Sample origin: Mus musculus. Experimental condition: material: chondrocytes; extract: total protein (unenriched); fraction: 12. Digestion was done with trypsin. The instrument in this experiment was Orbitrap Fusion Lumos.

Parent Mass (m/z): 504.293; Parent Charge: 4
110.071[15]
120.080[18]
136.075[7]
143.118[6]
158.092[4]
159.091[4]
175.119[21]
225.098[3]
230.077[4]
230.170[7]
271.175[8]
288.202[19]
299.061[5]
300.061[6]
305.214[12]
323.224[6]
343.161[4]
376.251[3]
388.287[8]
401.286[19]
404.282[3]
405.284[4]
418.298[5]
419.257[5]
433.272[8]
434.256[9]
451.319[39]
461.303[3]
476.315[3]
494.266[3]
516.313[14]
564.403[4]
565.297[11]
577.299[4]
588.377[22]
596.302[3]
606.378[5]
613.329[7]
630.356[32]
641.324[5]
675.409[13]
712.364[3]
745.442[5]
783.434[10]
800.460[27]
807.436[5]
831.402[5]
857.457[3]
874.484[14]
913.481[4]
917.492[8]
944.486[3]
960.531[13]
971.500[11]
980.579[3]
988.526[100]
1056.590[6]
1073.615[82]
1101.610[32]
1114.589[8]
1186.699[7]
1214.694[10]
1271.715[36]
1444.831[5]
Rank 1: (+304.21)-FRHENIIGINDIIR
Probability: 99%
Lower-ranked matches: none in contention
Monoisotopic mass: 2013.1444 Da | Bonds covered: 11 of 13 | Observed mass: 2013.143 Da
Fragment matches:
110.071[15] [imm H]
120.080[18] [imm F]
136.075[7] [unassigned]
143.118[6] [unassigned]
158.092[4] [y1-NH3]
159.091[4] [unassigned]
175.119[21] [y1]
225.098[3] [unassigned]
230.077[4] [int ND]
230.170[7] [unassigned]
271.175[8] [y2-NH3]
288.202[19] [y2]
299.061[5] [unassigned]
300.061[6] [unassigned]
305.214[12] [cleaved tag]
323.224[6] [unassigned]
343.161[4] [int IND]
376.251[3] [unassigned]
388.287[8] [unassigned]
401.286[19] [y3]
404.282[3] [unassigned]
405.284[4] [unassigned]
418.298[5] [unassigned]
419.257[5] [unassigned]
433.272[8] [unassigned]
434.256[9] [unassigned]
451.319[39] [unassigned]
461.303[3] [unassigned]
476.315[3] [unassigned]
494.266[3] [unassigned]
516.313[14] [y4]
564.403[4] [unassigned]
565.297[11] [unassigned]
577.299[4] [unassigned]
588.377[22] [unassigned]
596.302[3] [unassigned]
606.378[5] [unassigned]
613.329[7] [y5-NH3]
630.356[32] [y5]
641.324[5] [unassigned]
675.409[13] [unassigned]
712.364[3] [unassigned]
745.442[5] [b3]
783.434[10] [y7-NH3]
800.460[27] [y7]
807.436[5] [b11(2+)]
831.402[5] [unassigned]
857.457[3] [b4-NH3]
874.484[14] [b4]
913.481[4] [unassigned]
917.492[8] [unassigned]
944.486[3] [unassigned]
960.531[13] [a5]
971.500[11] [b5-NH3]
980.579[3] [unassigned]
988.526[100] [b5]
1056.590[6] [unassigned]
1073.615[82] [a6]
1101.610[32] [b6]
1114.589[8] [unassigned]
1186.699[7] [a7]
1214.694[10] [b7]
1271.715[36] [b8]
1444.831[5] [unassigned]